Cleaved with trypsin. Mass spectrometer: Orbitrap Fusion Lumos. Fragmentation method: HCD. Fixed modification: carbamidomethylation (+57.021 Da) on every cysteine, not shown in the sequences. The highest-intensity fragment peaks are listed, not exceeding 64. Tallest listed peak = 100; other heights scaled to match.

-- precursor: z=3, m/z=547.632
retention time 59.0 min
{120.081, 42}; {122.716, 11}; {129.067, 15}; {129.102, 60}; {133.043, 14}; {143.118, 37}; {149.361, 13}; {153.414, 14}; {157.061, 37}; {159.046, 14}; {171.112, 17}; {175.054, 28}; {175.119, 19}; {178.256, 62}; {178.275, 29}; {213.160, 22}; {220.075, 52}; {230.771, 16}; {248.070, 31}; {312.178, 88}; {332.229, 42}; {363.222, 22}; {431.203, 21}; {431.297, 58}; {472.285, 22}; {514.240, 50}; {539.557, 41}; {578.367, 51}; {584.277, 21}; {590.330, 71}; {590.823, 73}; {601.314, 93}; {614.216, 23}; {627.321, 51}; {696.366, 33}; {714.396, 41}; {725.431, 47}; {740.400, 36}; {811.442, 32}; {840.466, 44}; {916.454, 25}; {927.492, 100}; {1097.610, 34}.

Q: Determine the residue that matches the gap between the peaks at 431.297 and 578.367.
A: The match is phenylalanine (F): gap 147.070, residue mass 147.068.

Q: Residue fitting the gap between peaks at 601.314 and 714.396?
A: The gap comes to 113.082. The residue that fits is leucine or isoleucine (L/I), residue mass 113.084.

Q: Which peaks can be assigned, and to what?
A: 332.229 is y3+ +GKK | 431.297 is y4+ +V | 578.367 is y5+ +F | 725.431 is y6+ +F | 363.222 is y6++ | 840.466 is y7+ +D | 927.492 is y8+ +S | 1097.610 is y10+ +GL | 431.203 is b4+ | 601.314 is b6+ +IG | 714.396 is b7+ +L | 916.454 is b9+ +SD | 129.102 is y1-H2O+ | 584.277 is b6-NH3+ | 120.081 is imm. F

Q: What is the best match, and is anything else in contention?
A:
  KNGMIGLSDFFVGKK, almost certain, 99%
Likely co-fragmented peptide: CSPDPGLTALLSDHR/3 at m/z 546.94, with 175.119 is y1+ | 248.070 is b2+ | 312.178 is y2+ | 514.240 is y4+ | 627.321 is y5+ | 740.400 is y6+ | 811.442 is y7+